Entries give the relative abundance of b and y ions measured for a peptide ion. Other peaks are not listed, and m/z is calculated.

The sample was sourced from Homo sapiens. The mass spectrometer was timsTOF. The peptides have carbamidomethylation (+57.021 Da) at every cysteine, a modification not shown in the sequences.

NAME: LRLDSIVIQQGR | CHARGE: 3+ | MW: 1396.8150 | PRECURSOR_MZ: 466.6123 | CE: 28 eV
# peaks
picco 360.199 int. 44.6 (y3+)
picco 488.258 int. 48.1 (y4+)
picco 498.303 int. 28.1 (b4+)
picco 508.280 int. 22.3 (y9++)
picco 585.336 int. 28.1 (b5+)
picco 601.342 int. 100.0 (y5+)
picco 612.359 int. 15.0 (b11++)
picco 642.873 int. 21.8 (y11++)
picco 698.420 int. 52.9 (b6+)
picco 700.410 int. 12.3 (y6+)
picco 797.488 int. 31.3 (b7+)
picco 910.572 int. 14.5 (b8+)
END

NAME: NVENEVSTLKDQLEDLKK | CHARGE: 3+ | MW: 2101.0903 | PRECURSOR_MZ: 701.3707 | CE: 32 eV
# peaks
picco 214.119 int. 16.7 (b2+)
picco 275.208 int. 20.6 (y2+)
picco 343.161 int. 17.6 (b3+)
picco 457.204 int. 13.1 (b4+)
picco 503.319 int. 20.8 (y4+)
picco 586.247 int. 29.6 (b5+)
picco 615.359 int. 13.7 (y10++)
picco 632.361 int. 27.9 (y5+)
picco 665.882 int. 7.3 (y11++)
picco 679.333 int. 27.1 (b12++)
picco 685.315 int. 14.2 (b6+)
picco 709.398 int. 21.9 (y12++)
picco 745.445 int. 24.9 (y6+)
picco 758.933 int. 48.9 (y13++)
picco 823.454 int. 34.5 (y14++)
picco 873.504 int. 12.9 (y7+)
picco 880.475 int. 37.1 (y15++)
picco 944.997 int. 100.0 (y16++)
picco 986.479 int. 12.7 (b9+)
picco 988.531 int. 13.7 (y8+)
picco 994.531 int. 11.6 (y17++)
picco 1116.626 int. 6.2 (y9+)
picco 1229.710 int. 12.9 (y10+)
END

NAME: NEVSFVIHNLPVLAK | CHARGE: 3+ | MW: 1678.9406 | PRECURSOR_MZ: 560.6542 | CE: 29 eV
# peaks
picco 244.093 int. 54.1 (b2+)
picco 331.234 int. 26.5 (y3+)
picco 343.161 int. 27.5 (b3+)
picco 446.274 int. 53.4 (y8++)
picco 502.816 int. 38.4 (y9++)
picco 527.355 int. 16.7 (y5+)
picco 552.350 int. 29.6 (y10++)
picco 577.304 int. 23.8 (b10++)
picco 625.885 int. 34.0 (y11++)
picco 640.439 int. 13.3 (y6+)
picco 669.401 int. 100.0 (y12++)
picco 718.935 int. 38.8 (y13++)
picco 754.482 int. 19.7 (y7+)
picco 783.456 int. 26.2 (y14++)
picco 891.541 int. 30.6 (y8+)
picco 1004.625 int. 19.0 (y9+)
END

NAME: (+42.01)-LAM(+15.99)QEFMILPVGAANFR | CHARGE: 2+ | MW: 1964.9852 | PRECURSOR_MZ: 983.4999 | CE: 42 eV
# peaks
picco 322.187 int. 74.5 (y2+)
picco 374.174 int. 47.9 (b3+)
picco 436.230 int. 28.6 (y3+)
picco 502.233 int. 22.9 (b4+)
picco 507.267 int. 22.9 (y4+)
picco 578.305 int. 22.9 (y5+)
picco 631.276 int. 27.1 (b5+)
picco 635.326 int. 93.2 (y6+)
picco 734.394 int. 40.6 (y7+)
picco 778.344 int. 31.8 (b6+)
picco 831.447 int. 100.0 (y8+)
picco 909.384 int. 44.8 (b7+)
picco 944.531 int. 31.8 (y9+)
picco 1022.469 int. 25.5 (b8+)
picco 1057.615 int. 18.2 (y10+)
picco 1135.553 int. 38.0 (b9+)
picco 1188.656 int. 35.4 (y11+)
picco 1331.674 int. 27.6 (b11+)
picco 1335.724 int. 25.0 (y12+)
picco 1388.695 int. 39.1 (b12+)
END

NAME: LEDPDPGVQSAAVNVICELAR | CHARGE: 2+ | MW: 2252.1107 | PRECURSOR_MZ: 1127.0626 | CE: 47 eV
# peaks
picco 358.161 int. 79.0 (b3+)
picco 488.283 int. 25.0 (y4+)
picco 570.241 int. 63.0 (b5+)
picco 648.313 int. 67.0 (y5+)
picco 667.293 int. 94.0 (b6+)
picco 724.315 int. 32.0 (b7+)
picco 761.397 int. 43.0 (y6+)
picco 823.383 int. 82.0 (b8+)
picco 860.466 int. 91.0 (y7+)
picco 951.442 int. 100.0 (b9+)
picco 974.509 int. 54.0 (y8+)
picco 1073.577 int. 51.0 (y9+)
picco 1109.511 int. 48.0 (b11+)
picco 1144.614 int. 71.0 (y10+)
picco 1180.548 int. 65.0 (b12+)
picco 1215.651 int. 42.0 (y11+)
picco 1279.616 int. 31.0 (b13+)
picco 1302.683 int. 44.0 (y12+)
picco 1430.742 int. 37.0 (y13+)
picco 1586.832 int. 31.0 (y15+)
END

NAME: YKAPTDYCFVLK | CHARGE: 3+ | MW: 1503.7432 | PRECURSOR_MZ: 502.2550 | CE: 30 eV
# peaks
picco 260.197 int. 29.2 (y2+)
picco 292.166 int. 90.4 (b2+)
picco 333.686 int. 42.4 (y5++)
picco 359.265 int. 27.5 (y3+)
picco 363.203 int. 54.6 (b3+)
picco 420.200 int. 43.7 (b7++)
picco 506.334 int. 36.7 (y4+)
picco 561.303 int. 11.4 (b5+)
picco 571.781 int. 43.2 (y9++)
picco 666.364 int. 100.0 (y5+)
picco 676.330 int. 48.0 (b6+)
picco 829.428 int. 28.0 (y6+)
picco 839.393 int. 78.2 (b7+)
picco 944.455 int. 17.0 (y7+)
picco 999.424 int. 20.5 (b8+)
picco 1142.555 int. 24.5 (y9+)
picco 1146.492 int. 50.2 (b9+)
picco 1213.592 int. 17.5 (y10+)
picco 1245.561 int. 25.8 (b10+)
END

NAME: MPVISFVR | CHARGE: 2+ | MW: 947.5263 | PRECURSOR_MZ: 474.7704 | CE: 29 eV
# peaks
picco 328.169 int. 23.2 (b3+)
picco 441.253 int. 48.5 (b4+)
picco 508.288 int. 75.8 (y4+)
picco 621.372 int. 100.0 (y5+)
picco 720.440 int. 33.8 (y6+)
picco 817.493 int. 21.2 (y7+)
END

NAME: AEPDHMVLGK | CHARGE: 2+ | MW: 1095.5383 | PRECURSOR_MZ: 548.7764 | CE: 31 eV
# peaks
picco 317.218 int. 14.9 (y3+)
picco 413.167 int. 38.1 (b4+)
picco 416.287 int. 29.7 (y4+)
picco 547.327 int. 23.2 (y5+)
picco 550.226 int. 33.7 (b5+)
picco 681.266 int. 22.3 (b6+)
picco 684.386 int. 70.9 (y6+)
picco 780.334 int. 35.3 (b7+)
picco 799.413 int. 17.3 (y7+)
picco 893.419 int. 15.8 (b8+)
picco 896.466 int. 100.0 (y8+)
picco 950.440 int. 14.2 (b9+)
END

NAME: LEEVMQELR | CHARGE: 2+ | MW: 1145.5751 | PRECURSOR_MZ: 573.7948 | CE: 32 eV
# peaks
picco 243.134 int. 24.4 (b2+)
picco 288.203 int. 30.3 (y2+)
picco 372.177 int. 61.6 (b3+)
picco 417.246 int. 44.3 (y3+)
picco 471.245 int. 41.4 (b4+)
picco 545.304 int. 49.7 (y4+)
picco 602.285 int. 13.1 (b5+)
picco 676.345 int. 69.3 (y5+)
picco 730.344 int. 10.4 (b6+)
picco 775.413 int. 45.5 (y6+)
picco 859.387 int. 15.2 (b7+)
picco 904.456 int. 100.0 (y7+)
picco 1033.498 int. 53.0 (y8+)
END

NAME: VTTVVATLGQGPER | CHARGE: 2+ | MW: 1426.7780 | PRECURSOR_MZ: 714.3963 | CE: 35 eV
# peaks
picco 302.171 int. 10.6 (b3+)
picco 401.214 int. 30.7 (y3+)
picco 401.239 int. 60.9 (b4+)
picco 458.236 int. 22.3 (y4+)
picco 500.308 int. 12.8 (b5+)
picco 571.345 int. 56.2 (b6+)
picco 586.294 int. 35.8 (y5+)
picco 643.316 int. 100.0 (y6+)
picco 672.393 int. 22.3 (b7+)
picco 756.400 int. 23.0 (y7+)
picco 785.477 int. 21.2 (b8+)
picco 842.498 int. 32.8 (b9+)
picco 857.448 int. 47.8 (y8+)
picco 928.485 int. 44.9 (y9+)
picco 970.557 int. 23.7 (b10+)
picco 1027.553 int. 46.7 (y10+)
picco 1027.578 int. 23.0 (b11+)
picco 1126.621 int. 11.7 (y11+)
picco 1227.669 int. 21.9 (y12+)
END

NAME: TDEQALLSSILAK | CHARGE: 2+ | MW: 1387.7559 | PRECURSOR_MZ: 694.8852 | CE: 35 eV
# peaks
picco 217.082 int. 14.9 (b2+)
picco 218.150 int. 6.0 (y2+)
picco 331.234 int. 13.9 (y3+)
picco 346.124 int. 39.9 (b3+)
picco 444.318 int. 7.5 (y4+)
picco 474.183 int. 37.9 (b4+)
picco 531.350 int. 28.8 (y5+)
picco 545.220 int. 22.5 (b5+)
picco 618.382 int. 100.0 (y6+)
picco 658.304 int. 16.2 (b6+)
picco 731.466 int. 17.4 (y7+)
picco 771.388 int. 7.7 (b7+)
picco 844.550 int. 72.5 (y8+)
picco 858.420 int. 7.3 (b8+)
picco 915.587 int. 15.0 (y9+)
picco 945.452 int. 11.3 (b9+)
picco 1043.646 int. 19.6 (y10+)
picco 1058.536 int. 7.9 (b10+)
picco 1171.620 int. 4.6 (b11+)
picco 1172.688 int. 12.9 (y11+)
picco 1242.658 int. 7.5 (b12+)
END

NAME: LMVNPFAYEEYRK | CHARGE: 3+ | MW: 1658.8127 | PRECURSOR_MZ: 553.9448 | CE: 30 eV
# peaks
picco 245.132 int. 13.1 (b2+)
picco 444.217 int. 47.0 (y6++)
picco 458.243 int. 20.1 (b4+)
picco 466.277 int. 20.1 (y3+)
picco 479.735 int. 39.9 (y7++)
picco 553.269 int. 24.5 (y8++)
picco 595.320 int. 10.4 (y4+)
picco 601.796 int. 100.0 (y9++)
picco 658.817 int. 43.6 (y10++)
picco 702.364 int. 19.8 (b6+)
picco 708.351 int. 45.0 (y11++)
picco 724.362 int. 73.1 (y5+)
picco 773.401 int. 20.1 (b7+)
picco 773.872 int. 25.8 (y12++)
picco 887.426 int. 49.7 (y6+)
picco 958.463 int. 31.5 (y7+)
picco 1105.531 int. 19.1 (y8+)
picco 1202.584 int. 31.5 (y9+)
picco 1316.627 int. 24.2 (y10+)
END